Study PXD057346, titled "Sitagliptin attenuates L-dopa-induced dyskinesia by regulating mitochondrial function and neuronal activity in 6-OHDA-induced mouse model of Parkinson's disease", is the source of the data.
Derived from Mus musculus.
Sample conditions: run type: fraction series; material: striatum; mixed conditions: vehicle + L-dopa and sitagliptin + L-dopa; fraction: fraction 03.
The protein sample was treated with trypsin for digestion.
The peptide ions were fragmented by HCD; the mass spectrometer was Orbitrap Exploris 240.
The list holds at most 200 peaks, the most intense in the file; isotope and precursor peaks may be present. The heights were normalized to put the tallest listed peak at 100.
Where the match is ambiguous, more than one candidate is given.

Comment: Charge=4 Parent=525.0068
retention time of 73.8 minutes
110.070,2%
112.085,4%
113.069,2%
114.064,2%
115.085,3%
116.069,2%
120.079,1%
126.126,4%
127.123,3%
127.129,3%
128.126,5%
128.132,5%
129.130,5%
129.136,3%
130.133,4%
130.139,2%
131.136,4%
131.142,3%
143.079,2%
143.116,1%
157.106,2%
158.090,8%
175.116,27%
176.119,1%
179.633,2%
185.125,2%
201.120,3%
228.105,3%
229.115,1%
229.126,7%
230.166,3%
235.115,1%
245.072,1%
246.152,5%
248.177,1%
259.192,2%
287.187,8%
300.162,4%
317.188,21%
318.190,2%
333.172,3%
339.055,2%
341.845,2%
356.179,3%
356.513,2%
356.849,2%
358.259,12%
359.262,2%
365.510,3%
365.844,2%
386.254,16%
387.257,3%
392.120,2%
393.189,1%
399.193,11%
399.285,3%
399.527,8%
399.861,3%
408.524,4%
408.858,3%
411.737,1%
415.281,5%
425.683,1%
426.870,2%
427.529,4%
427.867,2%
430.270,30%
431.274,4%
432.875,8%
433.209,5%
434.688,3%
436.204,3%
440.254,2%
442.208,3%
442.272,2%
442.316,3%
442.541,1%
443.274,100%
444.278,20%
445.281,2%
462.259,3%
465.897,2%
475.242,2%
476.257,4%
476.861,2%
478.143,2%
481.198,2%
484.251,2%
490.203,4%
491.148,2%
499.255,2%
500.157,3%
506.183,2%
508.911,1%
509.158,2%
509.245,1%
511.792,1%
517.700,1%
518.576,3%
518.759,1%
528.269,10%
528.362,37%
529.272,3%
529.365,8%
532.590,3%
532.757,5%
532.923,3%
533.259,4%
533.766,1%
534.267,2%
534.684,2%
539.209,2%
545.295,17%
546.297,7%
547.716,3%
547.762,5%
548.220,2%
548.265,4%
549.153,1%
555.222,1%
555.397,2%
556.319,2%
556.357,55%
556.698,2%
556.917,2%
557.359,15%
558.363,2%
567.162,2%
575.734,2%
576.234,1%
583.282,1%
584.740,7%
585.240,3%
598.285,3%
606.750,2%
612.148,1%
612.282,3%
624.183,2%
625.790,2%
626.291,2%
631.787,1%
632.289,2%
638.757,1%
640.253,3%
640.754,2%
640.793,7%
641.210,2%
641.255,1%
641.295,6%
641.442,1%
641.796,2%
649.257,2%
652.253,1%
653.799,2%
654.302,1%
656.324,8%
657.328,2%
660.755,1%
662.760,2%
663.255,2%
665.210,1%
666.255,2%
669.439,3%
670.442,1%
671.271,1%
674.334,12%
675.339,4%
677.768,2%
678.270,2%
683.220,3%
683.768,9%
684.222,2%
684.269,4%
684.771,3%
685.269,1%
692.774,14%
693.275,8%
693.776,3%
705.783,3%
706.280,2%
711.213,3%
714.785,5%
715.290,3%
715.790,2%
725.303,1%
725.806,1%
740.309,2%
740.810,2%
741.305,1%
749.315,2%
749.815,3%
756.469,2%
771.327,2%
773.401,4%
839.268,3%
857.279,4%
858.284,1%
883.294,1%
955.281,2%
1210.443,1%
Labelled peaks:
175.116  y1
246.152  y2
317.188  y3
430.270  y4
545.295  y5
674.334  y6
773.401  y7
606.750  y11++
671.271  y12++
714.785  y13++
771.327  y14++
287.187  b1
386.254  b2
443.274  b3
556.357  b4
669.439  b5
756.469  b6
157.106  y1-H2O
158.090  y1-NH3
229.126  y2-NH3
300.162  y3-NH3
528.269  y5-NH3
656.324  y6-H2O
662.760  y12-NH3++
705.783  y13-H2O++
259.192  a1
358.259  a2
415.281  a3
528.362  a4
641.442  a5
115.085  internal AA-CO
143.079  internal AA
185.125  internal IA
201.120  internal IS
229.115  internal VE
245.072  internal ED
339.055  internal GNE[Cation:Ca]
112.085  immonium R-NH3
230.166  whole tag
126.126  reporter
127.123  reporter
127.129  reporter
128.126  reporter
128.132  reporter
129.130  reporter
129.136  reporter
130.133  reporter
130.139  reporter
131.136  reporter
131.142  reporter
176.119  y1 isotope
318.190  y3 isotope
359.262  a2 isotope
387.257  b2 isotope
431.274  y4 isotope
444.278  b3 isotope
445.281  b3 2nd isotope
529.272  y5-NH3 isotope
529.365  a4 isotope
546.297  y5 isotope
557.359  b4 isotope
558.363  b4 2nd isotope
657.328  y6-H2O isotope
670.442  b5 isotope
675.339  y6 isotope
706.280  y13-H2O++ isotope
715.290  y13++ isotope
715.790  y13++ 2nd isotope
Plausible peptides:
* [TMT6plex]-GVGIISEGNETVEDIAAR, carrying a calcium ion in place of two protons (+37.947 Da) at an undetermined site, probability 90%
Precursor neutral mass: 2095.998 Da